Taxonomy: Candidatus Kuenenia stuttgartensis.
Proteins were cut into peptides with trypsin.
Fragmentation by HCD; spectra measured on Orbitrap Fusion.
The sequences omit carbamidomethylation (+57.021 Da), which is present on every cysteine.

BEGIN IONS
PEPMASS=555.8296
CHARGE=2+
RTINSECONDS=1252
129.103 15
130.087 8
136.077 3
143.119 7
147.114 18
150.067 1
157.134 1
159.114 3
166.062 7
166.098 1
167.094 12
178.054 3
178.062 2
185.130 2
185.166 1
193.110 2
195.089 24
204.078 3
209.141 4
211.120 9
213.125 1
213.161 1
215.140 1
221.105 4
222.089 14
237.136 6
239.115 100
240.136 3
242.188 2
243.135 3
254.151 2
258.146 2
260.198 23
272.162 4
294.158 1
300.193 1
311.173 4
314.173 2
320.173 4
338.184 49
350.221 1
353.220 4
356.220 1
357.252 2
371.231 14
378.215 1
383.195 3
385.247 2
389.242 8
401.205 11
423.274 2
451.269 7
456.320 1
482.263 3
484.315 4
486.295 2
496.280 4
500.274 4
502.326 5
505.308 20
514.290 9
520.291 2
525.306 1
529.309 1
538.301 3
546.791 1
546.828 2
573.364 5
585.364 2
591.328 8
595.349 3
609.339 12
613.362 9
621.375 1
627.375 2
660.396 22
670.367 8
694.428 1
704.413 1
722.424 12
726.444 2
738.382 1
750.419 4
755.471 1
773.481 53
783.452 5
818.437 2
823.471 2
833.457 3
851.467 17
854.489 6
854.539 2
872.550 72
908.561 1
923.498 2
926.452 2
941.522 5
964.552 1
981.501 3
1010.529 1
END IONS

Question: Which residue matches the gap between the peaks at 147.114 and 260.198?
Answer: The residue mass of leucine or isoleucine (L/I) is 113.084, which matches the gap of 113.084.

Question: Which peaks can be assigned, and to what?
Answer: 129.103: y1-H2O, 130.087: y1-NH3, 147.114: y1, 157.134: int AI-CO, 185.130: int AI, 185.166: int VI-CO, 209.141: int HV-CO, 211.120: a2, 213.161: int VI, 215.140: int IE-CO, 221.105: b2-H2O, 237.136: int HV, 239.115: b2, 242.188: y2-H2O, 243.135: int IE, 254.151: int ISA-H2O, 260.198: y2, 272.162: int ISA, 300.193: int VIS, 314.173: int AIE, 320.173: b3-H2O, 338.184: b3, 350.221: int HVI, 356.220: int IEI, 371.231: y3-H2O, 385.247: int ISAI, 389.242: y3, 401.205: int SAIE, 423.274: a4, 451.269: b4, 484.315: y4-H2O, 502.326: y4, 505.308: y9 2+, 520.291: b5-H2O, 538.301: b5, 546.828: prec-H2O 2+, 573.364: y5, 591.328: b6-H2O, 609.339: b6, 660.396: y6, 694.428: a7, 704.413: b7-H2O, 722.424: b7, 755.471: y7-H2O, 773.481: y7, 823.471: a8, 833.457: b8-H2O, 851.467: b8, 854.539: y8-H2O, 872.550: y8, 964.552: b9

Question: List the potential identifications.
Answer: THVISAIEIK - 99%